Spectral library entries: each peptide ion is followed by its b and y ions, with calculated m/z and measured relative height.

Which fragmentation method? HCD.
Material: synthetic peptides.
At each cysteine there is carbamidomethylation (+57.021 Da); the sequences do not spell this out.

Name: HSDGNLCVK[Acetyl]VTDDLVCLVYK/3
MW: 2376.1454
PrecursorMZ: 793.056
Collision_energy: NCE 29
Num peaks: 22
147.113 29 y1+
310.176 54 y2+
312.640 9 b6++
409.245 18 y3+
511.190 9 b5+
522.329 18 y4+
527.243 37 b9++
624.274 45 b6+
627.301 29 b11++
682.359 63 y5+
781.428 51 y6+
784.304 38 b7+
798.870 7 b14++
883.373 64 b8+
894.512 16 y7+
1009.539 36 y8+
1053.478 81 b9+
1124.566 49 y9+
1152.547 38 b10+
1225.613 100 y10+
1324.682 53 y11+
1494.787 16 y12+

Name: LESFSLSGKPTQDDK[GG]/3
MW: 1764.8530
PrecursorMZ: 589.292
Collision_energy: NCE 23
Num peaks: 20
243.134 38 b2+
261.156 7 y1+
330.166 6 b3+
376.183 4 y2+
409.188 2 y6++
477.234 1 b4+
491.210 3 y3+
501.746 4 y8++
545.262 13 y9++
601.804 8 y10++
645.320 19 y11++
677.350 1 b6+
718.854 11 y12++
753.360 9 b14++
762.370 100 y13++
817.369 10 y6+
826.892 23 y14++
945.464 1 y7+
1002.485 3 y8+
1089.517 5 y9+

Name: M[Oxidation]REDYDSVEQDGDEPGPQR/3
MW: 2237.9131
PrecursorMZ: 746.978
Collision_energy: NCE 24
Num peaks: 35
175.119 7 y1+
277.656 56 y5++
400.230 10 y3+
413.655 3 b6++
433.186 2 b3+
457.171 11 b7++
457.252 11 y4+
485.715 2 y9++
506.706 8 b8++
548.213 5 b4+
549.744 13 y10++
554.305 100 y5+
571.227 14 b9++
614.265 7 y11++
635.256 4 b10++
663.800 1 y12++
683.347 20 y6+
692.770 12 b11++
711.277 7 b5+
721.280 3 b12++
778.794 11 b13++
798.374 9 y7+
826.304 15 b6+
843.315 11 b14++
855.396 37 y8+
913.336 33 b7+
920.352 2 b16++
970.422 37 y9+
1012.404 47 b8+
1098.481 21 y10+
1141.447 26 b9+
1227.524 14 y11+
1269.505 5 b10+
1384.532 2 b11+
1685.623 8 b14+

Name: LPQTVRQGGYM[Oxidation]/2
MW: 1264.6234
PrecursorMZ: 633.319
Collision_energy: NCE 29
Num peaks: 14
166.053 16 y1+
211.144 8 b2+
329.117 6 y2+
339.203 4 b3+
528.251 7 y9++
576.777 100 y10++
727.319 15 y6+
826.388 12 y7+
880.500 3 b8+
927.435 35 y8+
937.521 5 b9+
1055.494 24 y9+
1100.585 11 b10+
1152.547 5 y10+

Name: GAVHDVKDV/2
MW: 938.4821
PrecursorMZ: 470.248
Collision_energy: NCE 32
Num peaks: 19
118.086 21 y1+
129.066 12 b2+
228.134 8 b3+
233.113 55 y2+
354.195 7 b7++
356.685 100 y6++
361.208 34 y3+
365.193 28 b4+
406.219 29 y7++
411.709 68 b8++
441.738 6 y8++
460.277 20 y4+
480.220 91 b5+
575.304 27 y5+
579.289 75 b6+
707.383 11 b7+
712.362 53 y6+
811.431 5 y7+
822.410 10 b8+